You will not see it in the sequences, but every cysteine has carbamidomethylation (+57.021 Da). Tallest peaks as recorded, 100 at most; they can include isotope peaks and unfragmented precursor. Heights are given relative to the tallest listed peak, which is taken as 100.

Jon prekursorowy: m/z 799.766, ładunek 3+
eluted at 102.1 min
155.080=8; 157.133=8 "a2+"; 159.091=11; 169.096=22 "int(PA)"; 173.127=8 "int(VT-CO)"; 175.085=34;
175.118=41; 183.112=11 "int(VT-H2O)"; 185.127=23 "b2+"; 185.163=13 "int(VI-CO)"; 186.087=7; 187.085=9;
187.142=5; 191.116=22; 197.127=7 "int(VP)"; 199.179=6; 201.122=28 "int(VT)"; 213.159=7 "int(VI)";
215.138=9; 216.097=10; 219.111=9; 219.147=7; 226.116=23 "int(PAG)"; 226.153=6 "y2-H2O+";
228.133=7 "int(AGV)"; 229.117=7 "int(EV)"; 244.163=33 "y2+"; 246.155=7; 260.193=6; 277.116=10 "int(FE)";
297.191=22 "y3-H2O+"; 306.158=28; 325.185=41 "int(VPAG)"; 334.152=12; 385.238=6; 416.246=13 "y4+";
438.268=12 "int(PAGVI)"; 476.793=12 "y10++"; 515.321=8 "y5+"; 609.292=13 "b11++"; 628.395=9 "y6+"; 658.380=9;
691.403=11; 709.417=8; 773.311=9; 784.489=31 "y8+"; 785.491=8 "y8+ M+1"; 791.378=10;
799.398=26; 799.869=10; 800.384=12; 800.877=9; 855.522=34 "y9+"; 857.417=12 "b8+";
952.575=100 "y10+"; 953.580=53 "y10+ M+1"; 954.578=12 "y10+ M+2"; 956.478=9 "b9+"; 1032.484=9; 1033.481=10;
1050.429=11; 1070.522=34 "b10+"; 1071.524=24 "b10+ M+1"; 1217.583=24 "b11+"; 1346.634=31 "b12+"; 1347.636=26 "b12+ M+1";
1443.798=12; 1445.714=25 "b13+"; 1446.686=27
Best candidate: LALGYSHDVNFEVPAGVIVTAPK (99%)
Modifications: none
Chemical formula: C111H173N27O32
Intensity explained: 65%
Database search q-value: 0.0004
Measured neutral mass: 2396.276 Da

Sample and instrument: Digestion protease: trypsin. The mass spectrometer was Q Exactive.